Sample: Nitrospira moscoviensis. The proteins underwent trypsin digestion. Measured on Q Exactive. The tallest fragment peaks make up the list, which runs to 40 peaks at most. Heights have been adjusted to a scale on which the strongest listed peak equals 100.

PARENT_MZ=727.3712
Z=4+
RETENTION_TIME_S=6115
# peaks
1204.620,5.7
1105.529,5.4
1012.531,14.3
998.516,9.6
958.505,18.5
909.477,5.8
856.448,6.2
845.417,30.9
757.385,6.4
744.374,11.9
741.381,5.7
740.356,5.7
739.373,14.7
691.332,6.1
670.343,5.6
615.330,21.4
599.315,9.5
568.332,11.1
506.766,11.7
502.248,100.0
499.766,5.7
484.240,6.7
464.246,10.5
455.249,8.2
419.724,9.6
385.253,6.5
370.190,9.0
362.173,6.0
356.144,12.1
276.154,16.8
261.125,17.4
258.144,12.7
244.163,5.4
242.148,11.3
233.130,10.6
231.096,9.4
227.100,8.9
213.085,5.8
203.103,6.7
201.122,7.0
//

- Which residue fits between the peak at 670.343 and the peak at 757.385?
  With a residue mass of 87.032, serine (S) matches the gap of 87.042.

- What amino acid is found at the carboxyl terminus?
  Lysine (K)

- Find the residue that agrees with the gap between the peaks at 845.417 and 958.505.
  The peaks are 113.088 apart, matching leucine or isoleucine (L/I) with residue mass 113.084.

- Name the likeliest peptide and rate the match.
  TALQNAASVAALM(ox)LTTEVM(ox)ITEIPEEK 99%

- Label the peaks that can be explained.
  y2 276.154
y3 2+ 203.103
y4 502.248
y5 615.330
y6 744.374
y7 845.417
y8 958.505
y9 1105.529
y10 1204.620
b6 599.315
b7 670.343
b8 757.385
b9 856.448
b11 998.516
y2-H2O 258.144
y4-H2O 484.240
b8-H2O 739.373
b8-NH3 740.356
b10-H2O 909.477
int TE-H2O 213.085
int PE 227.100
int TE 231.096
int LM(ox)-CO 233.130
int LQ 242.148
int LM(ox) 261.125
int PEE 356.144
int M(ox)LT 362.173

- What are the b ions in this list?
  b6, b7, b8, b9 and b11.

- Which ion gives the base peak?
  mz=502.248; ion=y4; description=the last 4 residues (PEEK), charge 1+